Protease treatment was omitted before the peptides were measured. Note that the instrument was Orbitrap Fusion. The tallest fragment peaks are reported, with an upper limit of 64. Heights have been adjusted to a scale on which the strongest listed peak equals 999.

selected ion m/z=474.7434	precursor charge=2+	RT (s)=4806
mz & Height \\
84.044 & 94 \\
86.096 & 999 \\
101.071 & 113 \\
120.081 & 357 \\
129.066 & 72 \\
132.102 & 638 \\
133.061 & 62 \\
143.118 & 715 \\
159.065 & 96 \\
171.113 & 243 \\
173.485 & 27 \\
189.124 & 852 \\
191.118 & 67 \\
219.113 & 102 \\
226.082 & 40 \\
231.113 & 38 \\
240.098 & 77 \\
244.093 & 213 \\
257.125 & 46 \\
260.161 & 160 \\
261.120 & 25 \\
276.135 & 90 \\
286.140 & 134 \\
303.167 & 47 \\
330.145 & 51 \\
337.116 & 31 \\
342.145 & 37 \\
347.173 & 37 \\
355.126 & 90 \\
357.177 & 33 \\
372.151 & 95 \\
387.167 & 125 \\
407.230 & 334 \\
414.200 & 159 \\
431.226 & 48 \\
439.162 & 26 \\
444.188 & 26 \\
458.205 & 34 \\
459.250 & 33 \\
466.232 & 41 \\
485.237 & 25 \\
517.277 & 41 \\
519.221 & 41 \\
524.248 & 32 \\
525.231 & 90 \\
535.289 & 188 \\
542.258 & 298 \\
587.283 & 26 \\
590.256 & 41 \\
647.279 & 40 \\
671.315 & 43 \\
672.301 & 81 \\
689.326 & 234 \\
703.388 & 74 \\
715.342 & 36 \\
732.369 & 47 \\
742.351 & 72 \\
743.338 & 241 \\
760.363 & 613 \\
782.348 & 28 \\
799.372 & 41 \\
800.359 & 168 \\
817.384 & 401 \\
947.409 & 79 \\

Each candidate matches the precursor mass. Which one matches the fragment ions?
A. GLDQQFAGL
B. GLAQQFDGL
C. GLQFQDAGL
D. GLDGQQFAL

Select A (GLDQQFAGL).

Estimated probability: 99%
Labelled peaks: 132.10: y1 +L; 189.12: y2 +G; 260.16: y3 +A; 407.23: y4 +F; 535.29: y5 +Q; 171.11: b2 +GL; 286.14: b3 +D; 414.20: b4 +Q; 542.26: b5 +Q; 689.33: b6 +F; 760.36: b7 +A; 817.38: b8 +G; 524.25: b5-H2O; 525.23: b5-NH3; 671.32: b6-H2O; 672.30: b6-NH3; 742.35: b7-H2O; 743.34: b7-NH3; 799.37: b8-H2O; 800.36: b8-NH3; 143.12: a2; 732.37: a7; 466.23: parent-NH3++; 129.07: internal-AG; 191.12: internal-FA-CO; 219.11: internal-FA; 244.09: internal-DQ; 257.13: internal-QQ; 276.14: internal-QF; 347.17: internal-QFA; 357.18: internal-LDQ; 372.15: internal-DQQ; 485.24: internal-LDQQ; 519.22: internal-DQQF; 84.04: imm. Q-NH3; 86.10: imm. L/I; 101.07: imm. Q; 120.08: imm. F